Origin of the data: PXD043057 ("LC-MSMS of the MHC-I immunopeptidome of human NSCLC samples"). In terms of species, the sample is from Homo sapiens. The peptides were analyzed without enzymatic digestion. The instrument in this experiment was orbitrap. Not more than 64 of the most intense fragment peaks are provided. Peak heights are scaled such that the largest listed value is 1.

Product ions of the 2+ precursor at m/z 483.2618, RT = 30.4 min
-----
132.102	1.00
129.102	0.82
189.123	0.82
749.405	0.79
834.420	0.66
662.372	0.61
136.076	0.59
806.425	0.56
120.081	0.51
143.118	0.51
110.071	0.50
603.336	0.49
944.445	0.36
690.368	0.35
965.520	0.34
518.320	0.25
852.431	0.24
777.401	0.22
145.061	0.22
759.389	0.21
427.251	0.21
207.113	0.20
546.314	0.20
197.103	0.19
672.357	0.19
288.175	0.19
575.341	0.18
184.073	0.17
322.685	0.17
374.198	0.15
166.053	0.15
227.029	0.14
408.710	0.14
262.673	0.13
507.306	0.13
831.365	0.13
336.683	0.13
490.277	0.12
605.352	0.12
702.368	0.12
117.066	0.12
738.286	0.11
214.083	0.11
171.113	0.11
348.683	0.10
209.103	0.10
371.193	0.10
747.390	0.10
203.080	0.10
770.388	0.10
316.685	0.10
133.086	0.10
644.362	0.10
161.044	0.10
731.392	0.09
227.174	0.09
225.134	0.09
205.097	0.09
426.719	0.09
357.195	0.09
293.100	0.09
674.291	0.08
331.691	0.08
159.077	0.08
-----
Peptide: GRKGFGSSGL (confidence 99%)
Intensity explained: 51%; Backbone bonds with an ion: 5 of 9; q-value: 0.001; Protein match: Uncharacterized protein SLC67A1-AS (SLC67A1-AS, Q8N1D0); Location: 75-84; Residues whose order the peaks leave open: G1-F5
Annotation: imm(F) 120.081, y1 132.102, y2-H2O 171.113, y2 189.123, b2-NH3 197.103, b7-H2O++ 336.683, b9-H2O++ 408.710, a5 518.320, b5 546.314, a6 575.341, b6 603.336, a7 662.372, b7-H2O 672.357, b7 690.368, a8 749.405, b8-H2O 759.389, b8 777.401, a9 806.425, b9 834.420, precursor 965.520